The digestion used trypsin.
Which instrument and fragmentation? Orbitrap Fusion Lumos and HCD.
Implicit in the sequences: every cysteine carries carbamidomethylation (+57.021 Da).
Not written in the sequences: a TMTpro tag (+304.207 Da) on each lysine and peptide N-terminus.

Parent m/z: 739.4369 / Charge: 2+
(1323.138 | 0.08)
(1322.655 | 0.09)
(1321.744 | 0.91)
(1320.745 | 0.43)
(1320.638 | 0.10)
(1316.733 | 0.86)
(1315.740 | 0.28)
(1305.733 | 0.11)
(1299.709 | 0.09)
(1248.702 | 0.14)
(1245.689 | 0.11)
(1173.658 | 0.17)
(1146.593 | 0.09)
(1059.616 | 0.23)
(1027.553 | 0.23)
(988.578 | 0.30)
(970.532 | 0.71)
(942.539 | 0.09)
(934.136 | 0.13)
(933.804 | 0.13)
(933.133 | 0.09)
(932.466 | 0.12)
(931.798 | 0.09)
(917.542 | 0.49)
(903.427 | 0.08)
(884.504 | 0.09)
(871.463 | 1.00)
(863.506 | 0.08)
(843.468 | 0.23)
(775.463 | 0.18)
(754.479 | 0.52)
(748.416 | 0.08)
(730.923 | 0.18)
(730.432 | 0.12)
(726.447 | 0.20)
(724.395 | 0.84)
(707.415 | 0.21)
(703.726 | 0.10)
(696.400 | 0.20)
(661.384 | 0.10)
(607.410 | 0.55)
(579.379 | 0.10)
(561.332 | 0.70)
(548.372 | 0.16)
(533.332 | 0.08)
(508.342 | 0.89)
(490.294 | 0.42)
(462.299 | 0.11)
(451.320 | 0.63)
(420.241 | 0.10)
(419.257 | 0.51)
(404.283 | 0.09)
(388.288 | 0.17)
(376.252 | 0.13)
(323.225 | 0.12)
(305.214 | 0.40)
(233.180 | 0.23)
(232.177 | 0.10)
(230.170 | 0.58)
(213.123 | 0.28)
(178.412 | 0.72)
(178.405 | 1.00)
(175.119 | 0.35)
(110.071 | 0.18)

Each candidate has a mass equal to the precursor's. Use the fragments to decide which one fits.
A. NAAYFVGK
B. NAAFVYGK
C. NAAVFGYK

A, namely NAAYFVGK. Series b and y, matched ions: 14 for A, 10 for B and 8 for C.

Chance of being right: 99%
Ion assignments: intact tag (305.214), b1 (419.257), y1 (451.320), a2 (462.299), b2 (490.294), y2 (508.342), a3 (533.332), b3 (561.332), y3 (607.410), a4 (696.400), b4 (724.395), precursor-H2O(2+) (730.432), precursor-NH3(2+) (730.923), y4 (754.479), a5 (843.468), b5 (871.463), y5 (917.542), a6 (942.539), b6 (970.532), y6 (988.578), b7 (1027.553), y7 (1059.616)